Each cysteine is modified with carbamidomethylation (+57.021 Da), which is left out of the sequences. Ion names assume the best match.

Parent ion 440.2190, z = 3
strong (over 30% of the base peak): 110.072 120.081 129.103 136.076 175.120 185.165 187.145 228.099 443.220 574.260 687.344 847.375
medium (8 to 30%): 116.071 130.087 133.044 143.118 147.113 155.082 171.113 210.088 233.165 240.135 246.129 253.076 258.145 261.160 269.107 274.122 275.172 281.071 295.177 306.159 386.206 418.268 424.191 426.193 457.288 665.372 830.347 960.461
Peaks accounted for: 175.120 is y_1, 306.159 is y_2, 443.220 is y_3, 574.260 is y_4, 687.344 is y_5, 847.375 is y_6, 424.191 is y_6(2+), 960.461 is y_7, 171.113 is b_2, 258.145 is b_3, 426.193 is y_3-NH3, 830.347 is y_6-NH3, 240.135 is b_3-H2O, 143.118 is a_2, 246.129 is int IC-CO, 269.107 is int MH, 274.122 is int IC, 110.072 is imm H, 133.044 is imm C(cam)
Call: LGSTICLMHMR (99%)
Calculated mass: 1317.6356 Da; Precursor error: -0.3 ppm; Intensity explained: 53%; Cleavages seen: 9 of 10; Taxon: Neurospora crassa

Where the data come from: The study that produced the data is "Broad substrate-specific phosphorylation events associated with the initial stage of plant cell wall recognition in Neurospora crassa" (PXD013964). Sample source (organism): Neurospora crassa. Sample details: strain: FGSC 2489; genotype: wild type; medium: Vogel's salts, pre-grown on 2% sucrose; treatment: cellobiose; dose: 0.5%; time: 2 minute. The digest was prepared with trypsin. The measurements were made on Q Exactive.